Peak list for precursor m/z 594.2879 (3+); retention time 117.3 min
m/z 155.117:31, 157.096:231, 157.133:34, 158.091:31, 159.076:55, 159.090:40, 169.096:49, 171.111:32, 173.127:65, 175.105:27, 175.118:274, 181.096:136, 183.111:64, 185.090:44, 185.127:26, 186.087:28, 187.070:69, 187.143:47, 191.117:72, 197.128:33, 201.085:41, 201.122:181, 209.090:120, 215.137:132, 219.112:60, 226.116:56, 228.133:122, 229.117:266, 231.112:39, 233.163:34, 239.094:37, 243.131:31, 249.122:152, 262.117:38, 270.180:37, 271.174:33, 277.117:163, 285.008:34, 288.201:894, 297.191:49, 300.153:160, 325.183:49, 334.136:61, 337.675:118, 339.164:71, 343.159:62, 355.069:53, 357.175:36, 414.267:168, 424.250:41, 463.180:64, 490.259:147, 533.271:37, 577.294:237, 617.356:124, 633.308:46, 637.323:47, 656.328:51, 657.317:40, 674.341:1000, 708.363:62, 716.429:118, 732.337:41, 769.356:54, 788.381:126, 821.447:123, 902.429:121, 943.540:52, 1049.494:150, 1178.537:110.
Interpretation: GVIDAFEFNNPSSDLR (prob. 0.99)
Modified residues: none
Explained intensity: 67%
Bonds covered: 11 of 15
Precursor neutral mass: 1779.842 Da
Order not fixed by the main ion series: G1-V2, D4-F6, S13-D14
Identified fragments:
y6: 674.341
y2: 288.201
y1: 175.118
internal ID: 229.117
y5: 577.294
b2: 157.096
internal ID-CO: 201.122
internal FE: 277.117
internal IDA: 300.153
internal FE-CO: 249.122
y9: 1049.494
y4: 490.259
y7: 788.381
y8: 902.429
y6²⁺: 337.675
y10: 1178.537
internal AF-CO: 191.117
internal DA: 187.070
internal DAFE: 463.180
internal DAF: 334.136
internal AF: 219.112
internal DA-CO: 159.076
y6-H2O: 656.328
internal PS: 185.090
y6-NH3: 657.317
internal FN: 262.117
b3: 270.180
y2-NH3: 271.174
y1-NH3: 158.091

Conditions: Proteolysis was carried out with trypsin. Acquisition instrument: Q Exactive.